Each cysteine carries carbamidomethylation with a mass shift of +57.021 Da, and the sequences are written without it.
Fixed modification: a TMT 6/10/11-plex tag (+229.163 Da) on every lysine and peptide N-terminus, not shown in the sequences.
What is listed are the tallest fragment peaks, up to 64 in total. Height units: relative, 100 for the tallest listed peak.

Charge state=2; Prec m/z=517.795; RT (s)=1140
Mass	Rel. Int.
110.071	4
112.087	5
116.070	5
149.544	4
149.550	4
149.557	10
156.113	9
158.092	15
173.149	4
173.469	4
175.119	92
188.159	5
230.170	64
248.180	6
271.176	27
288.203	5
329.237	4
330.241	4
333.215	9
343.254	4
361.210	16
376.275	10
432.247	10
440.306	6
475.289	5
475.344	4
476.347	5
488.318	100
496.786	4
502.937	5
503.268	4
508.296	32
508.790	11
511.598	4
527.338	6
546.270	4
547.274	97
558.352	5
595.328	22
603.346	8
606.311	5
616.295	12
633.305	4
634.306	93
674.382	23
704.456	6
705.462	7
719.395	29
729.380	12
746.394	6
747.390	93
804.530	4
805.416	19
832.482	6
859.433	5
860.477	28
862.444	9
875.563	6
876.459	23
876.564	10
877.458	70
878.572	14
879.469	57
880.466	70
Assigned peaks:
mz,ion
175.119,y1
288.203,y2
488.318,y4
603.346,y5
674.382,y6
361.210,b1
432.247,b2
547.274,b3
634.306,b4
747.390,b5
860.477,b6
158.092,y1-NH3
271.176,y2-NH3
616.295,b4-H2O
729.380,b5-H2O
333.215,a1
606.311,a4
719.395,a5
832.482,a6
508.790,precursor-H2O++
112.087,immonium R-NH3
230.170,tag ion
Match: MADSILR (90%) or MADSLLR (10%)
Leucine and isoleucine cannot be told apart here.
Mods: only the fixed ones; Calculated monoisotopic mass: 1033.5793 Da; Bond coverage: 6 of 6

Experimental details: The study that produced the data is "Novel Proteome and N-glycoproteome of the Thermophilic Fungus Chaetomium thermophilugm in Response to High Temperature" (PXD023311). Sample: Thermochaetoides thermophila. Sample details: strain: CGMCC 3.17990; material: mycelium; medium: CCM medium; time: 3 days growth; temperature: 30, 50 and 55 °C mixed in one TMT set; fraction: 8. Protein digestion was performed with trypsin. MS2 spectra: HCD, acquired on Q Exactive Plus.